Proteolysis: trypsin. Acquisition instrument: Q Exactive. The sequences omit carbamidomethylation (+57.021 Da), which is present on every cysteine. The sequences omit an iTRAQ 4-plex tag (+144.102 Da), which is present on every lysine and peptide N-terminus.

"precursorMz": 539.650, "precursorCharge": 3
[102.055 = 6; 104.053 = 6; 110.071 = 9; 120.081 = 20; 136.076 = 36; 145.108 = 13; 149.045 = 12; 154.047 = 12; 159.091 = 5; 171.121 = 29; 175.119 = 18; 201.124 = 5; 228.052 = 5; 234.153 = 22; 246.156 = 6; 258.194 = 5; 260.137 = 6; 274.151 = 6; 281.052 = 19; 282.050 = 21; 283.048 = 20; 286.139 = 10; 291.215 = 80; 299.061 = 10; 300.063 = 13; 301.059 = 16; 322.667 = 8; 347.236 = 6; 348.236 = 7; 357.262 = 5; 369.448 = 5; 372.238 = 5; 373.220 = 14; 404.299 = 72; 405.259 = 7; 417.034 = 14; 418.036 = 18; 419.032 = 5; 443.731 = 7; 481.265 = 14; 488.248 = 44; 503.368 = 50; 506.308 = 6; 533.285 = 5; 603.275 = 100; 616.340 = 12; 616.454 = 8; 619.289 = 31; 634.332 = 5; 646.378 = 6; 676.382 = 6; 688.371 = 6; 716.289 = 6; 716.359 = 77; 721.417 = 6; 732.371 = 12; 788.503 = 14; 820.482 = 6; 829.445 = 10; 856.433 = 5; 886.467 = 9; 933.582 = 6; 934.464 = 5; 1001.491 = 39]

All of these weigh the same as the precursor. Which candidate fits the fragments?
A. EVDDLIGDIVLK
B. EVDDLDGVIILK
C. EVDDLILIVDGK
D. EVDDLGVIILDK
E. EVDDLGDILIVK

EVDDLIGDIVLK, labeled A. Number of matched b and y ions: 13 for A, 7 for B, 9 for C, 6 for D and 9 for E.

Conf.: confident
What each peak is: 291.215 = y1; 404.299 = y2; 503.368 = y3; 616.454 = y4; 788.503 = y6; 274.151 = b1; 373.220 = b2; 488.248 = b3; 603.275 = b4; 716.359 = b5; 829.445 = b6; 886.467 = b7; 1001.491 = b8; 246.156 = a1; 286.139 = int. IGD; 102.055 = imm(E); 145.108 = tag ion